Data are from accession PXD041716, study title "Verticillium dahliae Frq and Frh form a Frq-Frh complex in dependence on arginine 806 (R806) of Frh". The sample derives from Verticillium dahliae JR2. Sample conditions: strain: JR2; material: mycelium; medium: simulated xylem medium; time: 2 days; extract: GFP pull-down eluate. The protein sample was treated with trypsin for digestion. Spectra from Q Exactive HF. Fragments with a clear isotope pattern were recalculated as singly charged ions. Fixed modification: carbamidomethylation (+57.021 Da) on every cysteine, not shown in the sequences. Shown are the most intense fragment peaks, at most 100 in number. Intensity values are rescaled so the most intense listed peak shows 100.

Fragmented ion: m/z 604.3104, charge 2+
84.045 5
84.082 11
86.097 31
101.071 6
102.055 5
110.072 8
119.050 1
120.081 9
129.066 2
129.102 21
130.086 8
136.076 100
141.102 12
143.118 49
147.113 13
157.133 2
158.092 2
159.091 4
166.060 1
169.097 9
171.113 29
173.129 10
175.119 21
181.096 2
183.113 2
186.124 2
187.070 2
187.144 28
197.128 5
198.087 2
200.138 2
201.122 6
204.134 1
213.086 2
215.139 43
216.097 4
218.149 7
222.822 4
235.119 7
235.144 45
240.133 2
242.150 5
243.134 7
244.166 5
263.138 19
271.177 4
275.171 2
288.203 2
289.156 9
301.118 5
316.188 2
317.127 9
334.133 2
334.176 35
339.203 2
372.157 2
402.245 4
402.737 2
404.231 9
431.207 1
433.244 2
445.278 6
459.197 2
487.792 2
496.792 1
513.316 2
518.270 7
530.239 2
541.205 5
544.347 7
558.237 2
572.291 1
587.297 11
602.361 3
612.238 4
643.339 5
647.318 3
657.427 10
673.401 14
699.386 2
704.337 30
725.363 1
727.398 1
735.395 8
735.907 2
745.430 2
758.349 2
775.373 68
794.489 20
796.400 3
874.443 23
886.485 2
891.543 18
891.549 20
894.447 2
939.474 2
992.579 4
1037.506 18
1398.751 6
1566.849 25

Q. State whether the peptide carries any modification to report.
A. No modification to report.

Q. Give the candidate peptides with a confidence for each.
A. AVYVAGENWAK
How sure: high

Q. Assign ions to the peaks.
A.
- 84.045: immonium E-H2O
- 84.082: immonium K-NH3
- 101.071: internal AG-CO
- 102.055: immonium E
- 129.066: internal AG
- 129.102: y1-H2O
- 130.086: y1-NH3
- 136.076: immonium Y
- 143.118: a2
- 147.113: y1
- 159.091: immonium W
- 171.113: b2
- 187.070: internal GE
- 200.138: y2-H2O
- 201.122: y2-NH3
- 218.149: y2
- 235.144: internal VY-CO
- 263.138: internal VY
- 334.176: b3
- 404.231: y3
- 433.244: b4
- 518.270: y4
- 647.318: y5
- 704.337: y6
- 758.349: y7-NH3
- 775.373: y7
- 874.443: y8
- 1037.506: y9